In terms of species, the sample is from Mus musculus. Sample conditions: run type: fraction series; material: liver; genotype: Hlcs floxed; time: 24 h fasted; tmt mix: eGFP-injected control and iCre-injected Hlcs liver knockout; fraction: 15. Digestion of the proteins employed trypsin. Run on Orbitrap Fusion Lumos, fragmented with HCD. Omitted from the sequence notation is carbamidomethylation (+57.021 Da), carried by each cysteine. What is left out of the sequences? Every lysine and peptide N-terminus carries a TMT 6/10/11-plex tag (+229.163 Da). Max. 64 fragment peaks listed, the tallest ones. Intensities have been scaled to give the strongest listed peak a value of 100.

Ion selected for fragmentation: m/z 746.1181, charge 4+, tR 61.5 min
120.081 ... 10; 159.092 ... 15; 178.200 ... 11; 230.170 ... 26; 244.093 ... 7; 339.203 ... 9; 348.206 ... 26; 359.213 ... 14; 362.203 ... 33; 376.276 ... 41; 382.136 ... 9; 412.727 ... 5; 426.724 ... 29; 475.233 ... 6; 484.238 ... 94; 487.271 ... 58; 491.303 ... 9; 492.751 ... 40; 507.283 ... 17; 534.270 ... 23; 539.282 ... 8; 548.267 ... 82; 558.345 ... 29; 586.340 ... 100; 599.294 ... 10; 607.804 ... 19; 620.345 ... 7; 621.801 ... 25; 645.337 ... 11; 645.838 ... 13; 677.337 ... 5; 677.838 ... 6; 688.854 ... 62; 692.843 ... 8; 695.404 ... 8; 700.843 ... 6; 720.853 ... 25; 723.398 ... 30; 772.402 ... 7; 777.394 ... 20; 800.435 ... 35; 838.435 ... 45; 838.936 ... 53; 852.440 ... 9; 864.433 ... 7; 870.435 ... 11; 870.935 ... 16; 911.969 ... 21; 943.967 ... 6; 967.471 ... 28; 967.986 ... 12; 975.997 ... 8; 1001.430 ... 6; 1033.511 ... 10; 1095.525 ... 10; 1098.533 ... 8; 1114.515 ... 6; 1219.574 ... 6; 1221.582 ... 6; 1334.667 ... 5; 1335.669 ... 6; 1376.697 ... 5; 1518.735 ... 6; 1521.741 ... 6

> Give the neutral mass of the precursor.
2980.443 Da [(m/z − 1.00728) × 4].

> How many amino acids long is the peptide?
Residues: 20.

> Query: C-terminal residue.
K (lysine).

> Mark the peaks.
376.28: y1, 491.30: y2, 620.35: y3, 864.43: y5, 539.28: y7++, 677.34: y9++, 720.85: y10++, 777.39: y11++, 870.44: y12++, 943.97: y13++, 359.21: b1, 487.27: b2, 586.34: b3, 723.40: b4, 362.20: b4++, 852.44: b5, 426.72: b5++, 967.47: b6, 484.24: b6++, 1095.53: b7, 548.27: b7++, 621.80: b8++, 800.44: y5-CH4SO, 507.28: y7-CH4SO++, 645.34: y9-CH4SO++, 1376.70: y10-CH4SO, 688.85: y10-CH4SO++, 838.44: y12-CH4SO++, 911.97: y13-CH4SO++, 475.23: b6-H2O++, 558.35: a3, 695.40: a4, 244.09: internal-DQ, 382.14: internal-HED, 534.27: internal-FWLS, 120.08: imm F, 159.09: imm W, 230.17: tag ion, 645.84: y9-CH4SO++ isotope, 677.84: y9++ isotope, 838.94: y12-CH4SO++ isotope, 870.94: y12++ isotope

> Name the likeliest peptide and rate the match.
* EQVHEDQFWLSFEGRPM[Oxidation]EDK [secure, 99%]

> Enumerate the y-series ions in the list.
y1, y2, y3, y5, y7, y9, y10, y11, y12 and y13.

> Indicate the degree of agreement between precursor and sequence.
The calculated m/z comes out at 746.1181, for an error of +0.1 ppm.